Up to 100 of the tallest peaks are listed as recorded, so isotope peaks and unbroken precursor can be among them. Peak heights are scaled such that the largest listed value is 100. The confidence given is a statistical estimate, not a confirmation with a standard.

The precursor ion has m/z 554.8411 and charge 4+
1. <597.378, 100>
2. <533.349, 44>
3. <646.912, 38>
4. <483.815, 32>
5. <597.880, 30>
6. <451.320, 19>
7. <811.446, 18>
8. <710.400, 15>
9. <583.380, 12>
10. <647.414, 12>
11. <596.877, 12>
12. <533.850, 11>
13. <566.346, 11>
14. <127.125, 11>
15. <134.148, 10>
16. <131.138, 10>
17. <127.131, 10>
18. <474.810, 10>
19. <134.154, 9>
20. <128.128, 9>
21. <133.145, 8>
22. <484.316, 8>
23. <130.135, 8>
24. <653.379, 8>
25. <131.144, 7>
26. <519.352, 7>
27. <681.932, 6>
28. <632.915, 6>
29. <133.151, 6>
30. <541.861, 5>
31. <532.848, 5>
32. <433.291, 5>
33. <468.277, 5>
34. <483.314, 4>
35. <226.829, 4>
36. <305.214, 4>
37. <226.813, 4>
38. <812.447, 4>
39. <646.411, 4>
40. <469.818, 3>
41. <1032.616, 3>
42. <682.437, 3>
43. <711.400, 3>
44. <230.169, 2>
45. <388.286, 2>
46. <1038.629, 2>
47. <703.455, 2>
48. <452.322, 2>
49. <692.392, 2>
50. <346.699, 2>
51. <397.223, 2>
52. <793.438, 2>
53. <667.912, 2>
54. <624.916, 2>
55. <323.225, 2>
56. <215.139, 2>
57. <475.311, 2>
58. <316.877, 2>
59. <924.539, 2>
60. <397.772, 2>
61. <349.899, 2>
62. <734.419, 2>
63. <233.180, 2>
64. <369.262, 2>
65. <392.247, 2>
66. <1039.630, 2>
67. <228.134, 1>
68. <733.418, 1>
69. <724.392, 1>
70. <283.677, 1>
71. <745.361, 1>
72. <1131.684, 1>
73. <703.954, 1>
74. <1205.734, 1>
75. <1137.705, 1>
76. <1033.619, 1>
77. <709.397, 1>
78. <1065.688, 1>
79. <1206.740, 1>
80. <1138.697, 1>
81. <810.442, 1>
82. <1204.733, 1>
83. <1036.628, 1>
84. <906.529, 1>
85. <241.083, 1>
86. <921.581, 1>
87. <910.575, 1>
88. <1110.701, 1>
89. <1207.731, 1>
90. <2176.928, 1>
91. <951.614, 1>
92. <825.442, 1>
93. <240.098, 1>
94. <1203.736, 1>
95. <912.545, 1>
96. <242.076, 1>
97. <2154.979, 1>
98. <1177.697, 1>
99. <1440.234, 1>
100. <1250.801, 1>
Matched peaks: 451.320 y1; 566.346 y2; 283.677 y2++; 653.379 y3; 710.400 y4; 811.446 y5; 924.539 y6; 369.262 b1++; 397.772 b2++; 433.291 b3++; 483.815 b4++; 1065.688 b5; 533.349 b5++; 597.378 b6++; 646.912 b7++; 703.455 b8++; 692.392 y4-H2O; 346.699 y4-H2O++; 793.438 y5-H2O; 397.223 y5-H2O++; 906.529 y6-H2O; 474.810 b4-H2O++; 215.139 internal-IT; 228.134 internal-VQ; 305.214 whole tag; 127.125 reporter ion; 127.131 reporter ion; 128.128 reporter ion; 130.135 reporter ion; 131.138 reporter ion; 131.144 reporter ion; 133.145 reporter ion; 133.151 reporter ion; 134.148 reporter ion; 134.154 reporter ion; 452.322 y1 isotope; 475.311 b4-H2O++ isotope; 484.316 b4++ isotope; 533.850 b5++ isotope; 597.880 b6++ isotope; 647.414 b7++ isotope; 703.954 b8++ isotope; 711.400 y4 isotope; 812.447 y5 isotope
Peptide: (+304.21)-K(+304.21)GATVQVITGSDK(+304.21)
Conf.: 99%
Modified residues: a TMTpro tag on the N-terminus, a TMTpro tag on K1 and a TMTpro tag on K13
Molecular formula: C79[13C]21H173N19[15N]6O29
Mass error: -0.2 ppm
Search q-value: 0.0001
From protein: Large ribosomal subunit protein uL24 (rplX, Q6MPB7)
Position in protein: 7-19
Protein's organism: Bdellovibrio bacteriovorus
Neutral mass: 2215.335 Da
Order not fixed by the main ion series: none

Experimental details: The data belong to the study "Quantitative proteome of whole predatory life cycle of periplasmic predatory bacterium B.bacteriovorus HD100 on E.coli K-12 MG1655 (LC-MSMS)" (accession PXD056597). Source organism: Bdellovibrio bacteriovorus HD100. Conditions of this sample: strain: HD100 and K-12 MG1655; material: cell pellet; genotype: wild type; medium: Ca/HEPES buffer. The protein sample was treated with trypsin for digestion. Mass spectrometer: Orbitrap Fusion Lumos.